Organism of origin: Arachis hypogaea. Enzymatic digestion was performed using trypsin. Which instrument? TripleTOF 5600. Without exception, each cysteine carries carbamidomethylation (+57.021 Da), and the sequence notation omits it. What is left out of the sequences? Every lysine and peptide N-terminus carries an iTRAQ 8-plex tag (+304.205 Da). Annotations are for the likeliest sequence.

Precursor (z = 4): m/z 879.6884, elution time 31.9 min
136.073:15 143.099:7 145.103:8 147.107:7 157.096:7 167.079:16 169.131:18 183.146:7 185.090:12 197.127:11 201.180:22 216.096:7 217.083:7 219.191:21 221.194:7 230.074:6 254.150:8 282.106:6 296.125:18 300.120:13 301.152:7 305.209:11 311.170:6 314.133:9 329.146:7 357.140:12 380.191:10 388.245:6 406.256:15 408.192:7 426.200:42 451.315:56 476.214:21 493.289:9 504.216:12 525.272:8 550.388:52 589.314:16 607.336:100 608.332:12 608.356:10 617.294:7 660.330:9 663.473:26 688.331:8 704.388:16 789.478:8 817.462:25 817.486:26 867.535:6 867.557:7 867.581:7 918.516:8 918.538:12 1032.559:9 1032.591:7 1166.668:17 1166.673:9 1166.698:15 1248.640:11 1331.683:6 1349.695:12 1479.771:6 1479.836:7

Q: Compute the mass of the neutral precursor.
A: 3514.724 Da. Working: subtract the proton mass 1.00728 from the m/z, then multiply by 4.

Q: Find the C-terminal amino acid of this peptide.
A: Lysine [K].

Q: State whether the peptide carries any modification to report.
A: Modifications to report: none.

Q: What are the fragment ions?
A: 136.073 = immonium Y, 157.096 = int(VG), 169.131 = int(PV-CO), 185.090 = int(PS), 197.127 = int(PV), 216.096 = int(TN), 217.083 = int(TD), 230.074 = int(GGD), 254.150 = int(PVG), 282.106 = int(PSD-H2O), 296.125 = int(DTP-H2O), 300.120 = int(PSD), 311.170 = int(PVGG), 314.133 = int(DTP), 329.146 = int(VGGD), 357.140 = int(PSDG), 406.256 = b1, 426.200 = int(PVGGD), 451.315 = y1, 493.289 = b2, 550.388 = y2, 589.314 = b3-H2O, 607.336 = b3, 617.294 = int(PSDGFI), 663.473 = y3, 704.388 = b4, 789.478 = a5, 817.462 = b5, 867.557 = y5, 918.516 = b6, 1032.559 = b7, 1166.673 = y8, 1248.640 = b9, 1331.683 = b10-H2O, 1349.695 = b10, 1479.771 = y11

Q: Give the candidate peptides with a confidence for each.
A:
1) TSNPITNTDTPVGGDVYPSEPSDGFIVK | confident